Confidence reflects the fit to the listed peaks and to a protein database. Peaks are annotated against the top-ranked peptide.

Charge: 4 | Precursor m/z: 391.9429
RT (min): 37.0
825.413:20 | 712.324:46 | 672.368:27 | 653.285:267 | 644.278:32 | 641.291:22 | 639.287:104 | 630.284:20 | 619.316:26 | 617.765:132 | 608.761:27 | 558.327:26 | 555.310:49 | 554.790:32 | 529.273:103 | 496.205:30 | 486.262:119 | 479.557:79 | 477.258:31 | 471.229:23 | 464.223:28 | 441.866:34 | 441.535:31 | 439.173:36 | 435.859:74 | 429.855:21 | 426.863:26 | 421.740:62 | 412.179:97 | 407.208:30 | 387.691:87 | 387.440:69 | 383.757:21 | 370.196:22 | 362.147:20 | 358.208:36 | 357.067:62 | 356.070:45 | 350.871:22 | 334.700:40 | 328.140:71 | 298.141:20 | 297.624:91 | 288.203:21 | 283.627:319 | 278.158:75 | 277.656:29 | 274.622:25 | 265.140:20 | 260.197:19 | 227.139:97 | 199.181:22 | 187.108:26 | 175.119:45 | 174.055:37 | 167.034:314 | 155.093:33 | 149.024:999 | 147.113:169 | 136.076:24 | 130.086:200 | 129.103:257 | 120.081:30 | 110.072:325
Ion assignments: H immonium (110.072); y1-H2O (129.103); y1-NH3 (130.086); y1 (147.113); y2 (260.197); b4²⁺ (297.624); internal-PEA (298.141); b2 (328.140); b5²⁺ (362.147); y9³⁺ (370.196); precursor-H2O⁴⁺ (387.440); precursor-H2O⁴⁺ 13C (387.691); b9³⁺ (412.179); y7²⁺ (421.740); b10³⁺ (435.859); b3-H2O (439.173); y8-H2O²⁺ (477.258); y8²⁺ (486.262); b7-NH3²⁺ (496.205); y9²⁺ (554.790); b9-H2O²⁺ (608.761); b9²⁺ (617.765); y10²⁺ (619.316); b10-H2O²⁺ (644.278); b10²⁺ (653.285)
Leading candidate: HW[Trp->Kynurenin]EHEERPEAIK (prob. 90%)
Modified residues: oxidation to kynurenine on W2 | Formula: C68H101N21O22 | Theoretical neutral mass: 1563.7430 Da | Cleavages seen: 7 of 11 | Order taken from the database: H1-W2, E6-E9

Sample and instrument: The sample is from Drosophila melanogaster. Experimental condition: strain: S2R+; material: cells; genotype: control knockdown (lacZ dsRNA). Enzymatic digestion was performed using trypsin. The instrument was Q Exactive Plus, and the fragmentation method was HCD.